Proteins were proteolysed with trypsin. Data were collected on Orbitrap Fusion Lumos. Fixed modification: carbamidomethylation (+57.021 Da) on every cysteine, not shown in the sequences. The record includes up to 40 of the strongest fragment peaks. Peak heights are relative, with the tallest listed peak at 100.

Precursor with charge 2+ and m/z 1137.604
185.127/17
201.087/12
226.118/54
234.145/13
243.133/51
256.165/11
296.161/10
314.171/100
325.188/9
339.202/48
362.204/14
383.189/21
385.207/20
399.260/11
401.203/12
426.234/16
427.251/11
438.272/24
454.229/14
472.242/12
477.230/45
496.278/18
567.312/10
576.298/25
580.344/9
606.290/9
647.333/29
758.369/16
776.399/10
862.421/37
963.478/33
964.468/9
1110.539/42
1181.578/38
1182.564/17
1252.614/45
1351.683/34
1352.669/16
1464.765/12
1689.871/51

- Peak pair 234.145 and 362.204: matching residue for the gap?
  They sit 128.059 apart, and that matches glutamine (Q) (residue mass 128.059).

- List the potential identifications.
  #1 LEALASPQIVAAFTSQAVDQSK | 0.98

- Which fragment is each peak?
  b3 at 314.171 | internal PQ at 226.118 | b2 at 243.133 | y16 at 1689.871 | internal PQI at 339.202 | y4 at 477.230 | y12 at 1252.614 | y10 at 1110.539 | y11 at 1181.578 | y8 at 862.421 | y13 at 1351.683 | y9 at 963.478 | y6 at 647.333 | y5 at 576.298 | internal PQIV at 438.272 | internal EALA at 385.207 | internal AL at 185.127 | internal SPQI at 426.234 | y7-17 at 758.369 | y3 at 362.204 | y2 at 234.145 | internal EA at 201.087 | y14 at 1464.765 | internal ALA at 256.165 | b4 at 427.251 | a4 at 399.260 | b3-18 at 296.161 | b6-18 at 567.312 | internal PQIVAA at 580.344

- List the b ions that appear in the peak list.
  b2, b3 and b4.